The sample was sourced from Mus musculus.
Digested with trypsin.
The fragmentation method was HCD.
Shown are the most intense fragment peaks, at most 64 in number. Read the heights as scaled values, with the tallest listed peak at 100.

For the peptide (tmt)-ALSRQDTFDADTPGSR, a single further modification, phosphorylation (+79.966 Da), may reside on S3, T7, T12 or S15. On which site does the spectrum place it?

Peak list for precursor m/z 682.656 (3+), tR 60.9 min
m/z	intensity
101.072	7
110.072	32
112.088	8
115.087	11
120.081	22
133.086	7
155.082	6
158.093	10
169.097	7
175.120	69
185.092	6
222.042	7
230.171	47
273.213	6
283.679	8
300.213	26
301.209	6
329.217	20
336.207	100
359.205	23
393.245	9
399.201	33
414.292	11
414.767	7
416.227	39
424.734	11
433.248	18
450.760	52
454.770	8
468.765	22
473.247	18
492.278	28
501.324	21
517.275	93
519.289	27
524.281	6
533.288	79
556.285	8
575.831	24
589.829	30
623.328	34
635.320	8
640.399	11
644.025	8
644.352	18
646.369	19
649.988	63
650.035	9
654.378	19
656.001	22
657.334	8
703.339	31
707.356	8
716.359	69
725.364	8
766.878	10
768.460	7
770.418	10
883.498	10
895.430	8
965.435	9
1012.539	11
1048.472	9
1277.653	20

The modification sits at T7, so the peptide is (tmt)-ALSRQDT(ph)FDADTPGSR. Localization to T7 is in line with b4++ at 329.217, b6++ at 450.760 and b3 at 501.324; localization to S3 is not. There is a fit between y5 at 517.275, y7 at 703.339 and y9 at 965.435 and T7, and none between y5 at 517.275, y7 at 703.339 and y9 at 965.435 and T12. There is a fit between y4 at 416.227, y5 at 517.275 and y7 at 703.339 and T7, and none between y4 at 416.227, y5 at 517.275 and y7 at 703.339 and S15.

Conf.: 99%
Peak annotations: Imm-Q at 101.072; Imm-R-NH3 at 112.088; Imm-F at 120.081; int. PG at 155.082; y1-NH3 at 158.093; y1 at 175.120; whole tag at 230.171; a1 at 273.213; b1 at 301.209; b4++ at 329.217; b5++ at 393.245; y4-NH3 at 399.201; b2 at 414.292; y4 at 416.227; b6++ at 450.760; b7-H3PO4++ at 492.278; b3 at 501.324; y5 at 517.275; b9-H3PO4++ at 623.328; b4-NH3 at 640.399; y7 at 703.339; b11-H3PO4++ at 716.359; b12-H3PO4++ at 766.878; b5-NH3 at 768.460; y9 at 965.435; y10-H3PO4 at 1048.472